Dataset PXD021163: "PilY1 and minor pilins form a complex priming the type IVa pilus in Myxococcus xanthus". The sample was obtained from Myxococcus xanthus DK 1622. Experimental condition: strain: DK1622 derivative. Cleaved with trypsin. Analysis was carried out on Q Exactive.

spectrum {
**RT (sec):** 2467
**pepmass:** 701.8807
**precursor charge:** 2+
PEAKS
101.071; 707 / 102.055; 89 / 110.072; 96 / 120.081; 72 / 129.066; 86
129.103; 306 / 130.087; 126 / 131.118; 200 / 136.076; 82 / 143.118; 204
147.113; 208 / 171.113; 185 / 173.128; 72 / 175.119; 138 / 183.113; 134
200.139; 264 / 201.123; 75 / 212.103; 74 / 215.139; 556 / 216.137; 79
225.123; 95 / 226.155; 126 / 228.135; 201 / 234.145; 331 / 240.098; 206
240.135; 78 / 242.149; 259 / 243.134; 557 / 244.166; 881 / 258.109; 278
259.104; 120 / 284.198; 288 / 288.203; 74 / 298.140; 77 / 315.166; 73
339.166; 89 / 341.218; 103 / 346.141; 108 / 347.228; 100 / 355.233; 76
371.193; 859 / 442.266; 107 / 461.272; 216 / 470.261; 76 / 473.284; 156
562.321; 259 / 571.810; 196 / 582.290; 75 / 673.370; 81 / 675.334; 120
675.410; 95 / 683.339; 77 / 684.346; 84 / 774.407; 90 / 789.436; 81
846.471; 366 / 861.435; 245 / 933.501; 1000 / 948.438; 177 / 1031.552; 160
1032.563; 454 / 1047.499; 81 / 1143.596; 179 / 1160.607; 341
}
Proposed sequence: IEQVSGNLTNLSK, near certain
Mods: none; Chemical formula: C59H103N17O22; Theoretical neutral mass: 1401.7464 Da; Intensity explained: 62%; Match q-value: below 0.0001; Source protein: Methyl accepting chemotaxis protein (mcp, Q1D8X3); Protein's organism: Myxococcus xanthus; Neutral mass: 1401.747 Da; Order not shown by the fragments: I1-E2, G6-N7
Identified fragments:
101.071 imm. Q
102.055 imm. E
129.103 y1-H2O
130.087 y1-NH3
147.113 y1
173.128 int. LS-CO
183.113 int. LS-H2O
200.139 int. QV-CO
201.123 int. LS
215.139 a2
216.137 y2-H2O
225.123 b2-H2O
228.135 int. QV
234.145 y2
240.098 int. EQ-H2O
243.134 b2
258.109 int. EQ
259.104 int. SGN
315.166 int. QVS
347.228 y3
371.193 b3
442.266 a4
461.272 y4
470.261 b4
562.321 y5
571.810 y11-H2O^2+
675.410 y6
846.471 y8
933.501 y9
1032.563 y10
1143.596 y11-NH3